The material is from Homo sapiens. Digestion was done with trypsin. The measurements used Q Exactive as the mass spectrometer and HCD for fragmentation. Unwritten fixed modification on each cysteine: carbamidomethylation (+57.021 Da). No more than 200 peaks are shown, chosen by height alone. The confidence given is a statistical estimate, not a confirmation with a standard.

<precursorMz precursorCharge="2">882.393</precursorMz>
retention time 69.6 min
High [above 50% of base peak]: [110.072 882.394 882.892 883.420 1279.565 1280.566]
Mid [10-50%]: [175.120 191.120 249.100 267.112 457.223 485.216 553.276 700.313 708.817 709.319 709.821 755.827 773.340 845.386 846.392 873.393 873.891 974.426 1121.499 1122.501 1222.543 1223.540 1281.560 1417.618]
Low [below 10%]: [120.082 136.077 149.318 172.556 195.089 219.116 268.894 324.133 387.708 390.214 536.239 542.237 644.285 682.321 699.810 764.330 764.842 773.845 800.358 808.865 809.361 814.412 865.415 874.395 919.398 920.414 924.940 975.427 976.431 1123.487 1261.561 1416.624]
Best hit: FAQ[Deamidated]HGTFEYEYSQR - high
PTMs: deamidation on Q3
Elemental formula: C80H106N20O26
Calculated mass: 1762.7587 Da
Matched intensity: 84%
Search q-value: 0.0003
Protein: Splicing factor, proline- and glutamine-rich (SFPQ, P23246)
Peak annotations: 1279.565 is y10, 882.394 is prec 2+, 1280.566 is y10 iso1, 882.892 is prec 2+ iso1, 110.072 is imm. H, 709.319 is y11 2+ iso1, 708.817 is y11 2+, 1121.499 is y8, 1222.543 is y9, 1223.540 is y9 iso1, 1122.501 is y8 iso1, 1281.560 is y10 iso2, 845.386 is y6, 974.426 is y7, 873.891 is prec-H2O 2+ iso1, 873.393 is prec-H2O 2+, 175.120 is y1, 1417.618 is y11 iso1, 700.313 is y11-NH3 2+, 267.112 is int(Q[Deamidated]H), 846.392 is y6 iso1, 457.223 is a4, 553.276 is y4, 773.340 is y12 2+, 709.821 is y11 2+ iso2, 485.216 is b4, 191.120 is a2, 764.330 is y12-H2O 2+, 699.810 is y11-H2O 2+, 1416.624 is y11, 1261.561 is y10-H2O, 809.361 is y13 2+ iso1, 195.089 is int(HG), 919.398 is b8, 542.237 is b5, 120.082 is imm. F, 808.865 is y13 2+, 682.321 is y5, 874.395 is prec-H2O 2+ iso2, 219.116 is b2, 975.427 is y7 iso1, 136.077 is imm. Y, 390.214 is y3, 976.431 is y7 iso2, 773.845 is y12 2+ iso1, 324.133 is int(Q[Deamidated]HG)